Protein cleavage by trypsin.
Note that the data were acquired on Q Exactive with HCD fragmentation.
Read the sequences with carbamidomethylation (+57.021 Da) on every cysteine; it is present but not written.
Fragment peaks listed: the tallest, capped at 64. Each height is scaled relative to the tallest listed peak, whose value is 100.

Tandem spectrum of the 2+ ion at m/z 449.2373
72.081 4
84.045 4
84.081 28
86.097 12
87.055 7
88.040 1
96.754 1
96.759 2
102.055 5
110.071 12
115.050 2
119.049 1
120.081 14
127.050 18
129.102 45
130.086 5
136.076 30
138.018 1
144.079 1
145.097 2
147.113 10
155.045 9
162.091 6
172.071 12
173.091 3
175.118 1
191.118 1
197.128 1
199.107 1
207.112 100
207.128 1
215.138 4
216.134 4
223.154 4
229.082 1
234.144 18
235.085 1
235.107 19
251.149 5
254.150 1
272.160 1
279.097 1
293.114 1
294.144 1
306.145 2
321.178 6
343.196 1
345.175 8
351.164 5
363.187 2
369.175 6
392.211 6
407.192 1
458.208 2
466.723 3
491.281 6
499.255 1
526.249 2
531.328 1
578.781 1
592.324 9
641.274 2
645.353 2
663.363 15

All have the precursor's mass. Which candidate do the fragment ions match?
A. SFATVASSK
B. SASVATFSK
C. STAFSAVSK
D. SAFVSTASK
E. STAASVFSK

Answer: A, SFATVASSK. The matched b and y ions number 10 for A, 3 for B, 4 for C, 4 for D and 2 for E.

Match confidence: firm
What each peak is: 72.081 = imm(V); 84.081 = imm(K-NH3); 120.081 = imm(F); 129.102 = y1-H2O; 130.086 = y1-NH3; 145.097 = internal AT-CO; 147.113 = y1; 173.091 = internal AT; 207.112 = a2; 216.134 = y2-H2O; 234.144 = y2; 235.107 = b2; 254.150 = internal ATV-H2O; 272.160 = internal ATV; 306.145 = b3; 321.178 = y3; 343.196 = internal ATVA; 345.175 = internal VASS; 392.211 = y4; 407.192 = b4; 491.281 = y5; 592.324 = y6; 645.353 = y7-H2O; 663.363 = y7